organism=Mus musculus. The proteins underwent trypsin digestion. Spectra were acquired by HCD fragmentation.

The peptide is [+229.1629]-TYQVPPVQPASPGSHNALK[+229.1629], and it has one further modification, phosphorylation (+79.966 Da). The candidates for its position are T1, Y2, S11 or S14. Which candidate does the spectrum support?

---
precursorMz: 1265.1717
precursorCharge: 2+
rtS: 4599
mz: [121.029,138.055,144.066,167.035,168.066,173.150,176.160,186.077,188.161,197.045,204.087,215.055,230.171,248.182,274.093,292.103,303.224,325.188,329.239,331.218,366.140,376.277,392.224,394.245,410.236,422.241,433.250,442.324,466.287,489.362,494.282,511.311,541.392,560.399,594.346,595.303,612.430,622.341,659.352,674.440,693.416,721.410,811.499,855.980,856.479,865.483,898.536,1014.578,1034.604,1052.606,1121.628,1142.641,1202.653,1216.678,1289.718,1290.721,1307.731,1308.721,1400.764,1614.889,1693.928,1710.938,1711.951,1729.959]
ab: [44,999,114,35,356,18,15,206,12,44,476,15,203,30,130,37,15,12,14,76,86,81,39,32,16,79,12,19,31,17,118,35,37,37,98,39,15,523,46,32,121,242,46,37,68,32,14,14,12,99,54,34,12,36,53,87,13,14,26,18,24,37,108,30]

Checked against y6 at 898.536 and y8 at 1052.606: S11 fits, no fit for S14. S11 fits b2 at 494.282, b3 at 622.341 and b4 at 721.410; the alternative, Y2, fails to. S11 fits b2 at 494.282, b3 at 622.341 and b4 at 721.410; the alternative, T1, fails to. The modification is on S11: [+229.1629]-TYQVPPVQPAS[+79.9663]PGSHNALK[+229.1629].

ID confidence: 99%
Assigned peaks:
376.277  y1
489.362  y2
560.399  y3
674.440  y4
811.499  y5
898.536  y6
1052.606  y8
331.218  b1
494.282  b2
622.341  b3
721.410  b4
1014.578  b7
1142.641  b8
1034.604  y8-H2O
1121.628  y9-H3PO4
1289.718  y11-H3PO4
1710.938  y15-H3PO4
855.980  y15-H3PO4++
303.224  a1
466.287  a2
594.346  a3
693.416  a4
325.188  internal-QVP
422.241  internal-QVPP
230.171  cleaved tag
856.479  y15-H3PO4++ 13C